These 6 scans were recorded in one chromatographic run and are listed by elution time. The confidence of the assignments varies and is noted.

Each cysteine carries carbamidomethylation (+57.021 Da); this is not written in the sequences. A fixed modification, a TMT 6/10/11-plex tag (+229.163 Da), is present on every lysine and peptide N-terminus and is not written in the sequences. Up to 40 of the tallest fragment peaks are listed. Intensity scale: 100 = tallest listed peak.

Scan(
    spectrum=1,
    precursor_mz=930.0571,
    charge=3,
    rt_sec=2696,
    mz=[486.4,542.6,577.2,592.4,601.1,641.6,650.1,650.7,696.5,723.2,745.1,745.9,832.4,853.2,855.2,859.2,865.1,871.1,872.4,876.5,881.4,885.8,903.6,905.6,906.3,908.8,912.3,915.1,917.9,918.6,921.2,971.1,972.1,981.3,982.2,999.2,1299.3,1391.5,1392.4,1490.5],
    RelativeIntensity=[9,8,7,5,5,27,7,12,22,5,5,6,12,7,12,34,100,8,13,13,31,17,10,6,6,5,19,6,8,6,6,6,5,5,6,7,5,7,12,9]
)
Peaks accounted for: b6^2 or y5-NH3 486.4 | b10-H3PO4^2 650.1 | b9^2 650.7 | y13-H3PO4^2 or y12^2 696.5 | y7 723.2 | b13-H3PO4^2 855.2 | y17-H3PO4^2 917.9 | y13-H3PO4 1391.5 | y12 1392.4
Best hit: SRS(+79.97)ESDLSQPES(+79.97)DEEGYALSGR (0.20) or SRSES(+79.97)DLSQPES(+79.97)DEEGYALSGR (0.15) or S(+79.97)RSESDLSQPES(+79.97)DEEGYALSGR (0.15) or SRS(+79.97)ESDLS(+79.97)QPESDEEGYALSGR (0.10)
Precursor neutral mass: 2787.149 Da

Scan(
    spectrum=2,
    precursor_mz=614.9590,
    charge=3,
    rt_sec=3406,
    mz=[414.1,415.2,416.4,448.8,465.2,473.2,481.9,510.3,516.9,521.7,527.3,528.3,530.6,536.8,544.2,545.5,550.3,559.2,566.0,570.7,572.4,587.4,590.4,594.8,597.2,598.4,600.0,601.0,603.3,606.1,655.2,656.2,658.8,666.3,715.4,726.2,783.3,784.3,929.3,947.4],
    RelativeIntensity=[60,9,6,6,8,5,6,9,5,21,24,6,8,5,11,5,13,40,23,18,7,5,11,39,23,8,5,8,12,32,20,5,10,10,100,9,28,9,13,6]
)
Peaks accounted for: y4 414.1 | y4 isotope 415.2 | y9^2 448.8 | b3-H3PO4 473.2 | b8-H3PO4^2 510.3 | b7-H2O^2 521.7 | y5 527.3 | y5 isotope 528.3 | b7^2 530.6 | b8-H2O^2 550.3 | b8^2 559.2 | b9^2 594.8 | y6 655.2 | y6 isotope 656.2 | b10^2 658.8 | b11-H3PO4^2 666.3 | b11^2 715.4 | y7 726.2 | y8 783.3 | y8 isotope 784.3
Best hit: SS(+79.97)SCESLGAQLPAAR (0.35) or SSS(+79.97)CESLGAQLPAAR (0.35) or S(+79.97)SSCESLGAQLPAAR (0.20) or SSSCES(+79.97)LGAQLPAAR (0.10)
Protein's organism: Mus musculus
Precursor neutral mass: 1841.855 Da

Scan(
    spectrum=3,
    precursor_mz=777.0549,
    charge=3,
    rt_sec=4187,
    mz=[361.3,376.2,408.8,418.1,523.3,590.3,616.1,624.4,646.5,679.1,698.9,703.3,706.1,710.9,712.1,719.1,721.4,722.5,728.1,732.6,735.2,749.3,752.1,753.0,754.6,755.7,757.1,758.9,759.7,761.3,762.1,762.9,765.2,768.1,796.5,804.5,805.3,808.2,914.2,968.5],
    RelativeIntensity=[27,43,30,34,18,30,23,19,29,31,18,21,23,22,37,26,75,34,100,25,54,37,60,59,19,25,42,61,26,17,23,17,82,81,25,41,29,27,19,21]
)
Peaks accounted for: y4^2 361.3 | y1 376.2 | y2 523.3 | b9^2 590.3 | y3 624.4 | b10^2 646.5 | y4-H2O 703.3 | b12-H3PO4^2 712.1 | y4 721.4 | y4 isotope 722.5 | b5-H2O 735.2 | b13-H3PO4^2 755.7 | b12^2 761.3 | b13^2 805.3 | y5 808.2 | b16-H2O^2 968.5
Best hit: TGS(+79.97)PTPSNQLNDSPTFK (0.65) or TGSPT(+79.97)PSNQLNDSPTFK (0.20)
Precursor neutral mass: 2328.143 Da

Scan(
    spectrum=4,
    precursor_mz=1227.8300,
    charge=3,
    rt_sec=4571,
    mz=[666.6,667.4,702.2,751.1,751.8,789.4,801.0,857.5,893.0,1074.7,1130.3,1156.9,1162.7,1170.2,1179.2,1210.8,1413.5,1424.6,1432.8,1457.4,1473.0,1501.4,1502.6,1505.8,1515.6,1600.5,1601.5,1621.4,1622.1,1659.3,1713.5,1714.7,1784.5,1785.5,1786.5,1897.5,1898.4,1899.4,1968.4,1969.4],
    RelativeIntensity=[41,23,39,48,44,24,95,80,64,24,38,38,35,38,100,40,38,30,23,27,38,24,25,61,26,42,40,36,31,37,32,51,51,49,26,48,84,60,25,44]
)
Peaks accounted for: b5 789.4 | b22-H3PO4^2 1156.9 | y12 1170.2 | b11 1501.4 | b12-H3PO4 or y31-H2O^2 1502.6 | b12 1600.5 | b12 isotope 1601.5 | b31^2 1621.4 | y19 or b13 1713.5 | b14 1784.5 | b14 isotope 1785.5 | y21 1897.5 | y22 or b16 1968.4
Best hit: ATEEEDS(+79.97)DEDAVLAPSGVTGAGTGDEGDGQAPGS(+79.97)T (0.30) or ATEEEDS(+79.97)DEDAVLAPSGVTGAGTGDEGDGQAPGST(+79.97) (0.20)
Precursor neutral mass: 3680.468 Da

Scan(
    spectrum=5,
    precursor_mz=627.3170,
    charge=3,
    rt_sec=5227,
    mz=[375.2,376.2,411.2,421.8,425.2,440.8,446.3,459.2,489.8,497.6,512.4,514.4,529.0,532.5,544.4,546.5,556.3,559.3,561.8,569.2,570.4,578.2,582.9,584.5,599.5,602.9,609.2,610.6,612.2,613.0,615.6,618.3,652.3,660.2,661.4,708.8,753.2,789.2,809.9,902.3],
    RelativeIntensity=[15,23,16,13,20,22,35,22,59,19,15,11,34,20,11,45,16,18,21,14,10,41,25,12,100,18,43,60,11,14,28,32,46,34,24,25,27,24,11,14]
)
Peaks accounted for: y3 375.2 | b5^2 425.2 | b6-H3PO4^2 440.8 | y4 446.3 | b6^2 489.8 | b7^2 546.5 | y5 559.3 | b8-H3PO4^2 561.8 | b8^2 610.6 | b9-H3PO4^2 612.2 | b4-H3PO4 or b9-H2O^2 652.3 | y6 660.2 | b10-H2O^2 708.8 | b11^2 753.2 | y7 789.2 | b12^2 809.9 | y8 902.3
Best hit: SHS(+79.97)EVELETLALSR (0.55) or S(+79.97)HSEVELETLALSR (0.45)
Protein's organism: Mus musculus
Precursor neutral mass: 1878.929 Da

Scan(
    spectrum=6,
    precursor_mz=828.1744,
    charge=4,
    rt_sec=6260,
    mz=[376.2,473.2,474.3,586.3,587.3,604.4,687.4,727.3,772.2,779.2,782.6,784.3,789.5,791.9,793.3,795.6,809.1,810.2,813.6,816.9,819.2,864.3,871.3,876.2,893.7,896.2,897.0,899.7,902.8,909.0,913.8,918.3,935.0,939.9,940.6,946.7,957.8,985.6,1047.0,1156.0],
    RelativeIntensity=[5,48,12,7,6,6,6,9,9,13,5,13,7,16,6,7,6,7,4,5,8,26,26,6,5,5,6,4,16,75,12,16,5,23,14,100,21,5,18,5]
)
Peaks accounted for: y1 376.2 | y2 473.2 | y2 isotope 474.3 | y3 586.3 | b13-H2O^2 779.2 | y10^2 784.3 | y18^3 789.5 | y11-H3PO4^2 819.2 | y6 or b15-H3PO4^2 871.3
Best hit: DEVQNEGTAAESDS(+79.97)PLKEDGLLPK (0.75) or DEVQNEGTAAES(+79.97)DSPLKEDGLLPK (0.10)
Protein's organism: Mus musculus
Precursor neutral mass: 3308.668 Da

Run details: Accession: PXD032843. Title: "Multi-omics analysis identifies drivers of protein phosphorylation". The sample was prepared from Mus musculus. Experimental condition: strain: Collaborative Cross strains (mixed in multiplex); material: liver; treatment: fasted 6 hours; extract: Fe-NTA phosphopeptide enrichment; multiplexed samples: male and female mice of 58 Collaborative Cross strains plus pooled reference. The digest was prepared with trypsin. MS2 fragmentation method: CID. Fragment masses are of low resolution, good to about 0.5 m/z.